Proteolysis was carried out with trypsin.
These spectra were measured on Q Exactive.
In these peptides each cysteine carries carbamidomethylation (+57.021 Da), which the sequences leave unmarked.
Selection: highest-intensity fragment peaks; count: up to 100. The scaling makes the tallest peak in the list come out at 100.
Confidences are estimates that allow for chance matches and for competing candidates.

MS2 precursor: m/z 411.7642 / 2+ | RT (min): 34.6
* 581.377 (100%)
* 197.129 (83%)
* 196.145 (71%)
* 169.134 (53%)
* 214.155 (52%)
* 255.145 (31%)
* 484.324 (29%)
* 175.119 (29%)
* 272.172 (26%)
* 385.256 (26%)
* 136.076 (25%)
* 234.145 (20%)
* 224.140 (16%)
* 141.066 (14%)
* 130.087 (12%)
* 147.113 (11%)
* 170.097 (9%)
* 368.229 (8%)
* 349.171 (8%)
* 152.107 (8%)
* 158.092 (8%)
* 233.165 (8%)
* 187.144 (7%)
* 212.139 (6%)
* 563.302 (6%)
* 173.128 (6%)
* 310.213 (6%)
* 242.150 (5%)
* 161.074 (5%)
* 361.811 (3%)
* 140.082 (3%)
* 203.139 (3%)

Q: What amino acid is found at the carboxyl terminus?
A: Arginine (R).

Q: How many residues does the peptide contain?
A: 7 amino acid residues.

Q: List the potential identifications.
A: QLPVLPR
Assignment confidence: almost certain

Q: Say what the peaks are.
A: 158.09 y1-NH3+ | 169.13 int PV-CO | 175.12 y1+ | 197.13 int PV | 214.16 a2+ | 224.14 b2-H2O+ | 242.15 b2+ | 255.15 y2-NH3+ | 272.17 y2+ | 310.21 int LPV | 368.23 y3-NH3+ | 385.26 y3+ | 484.32 y4+ | 581.38 y5+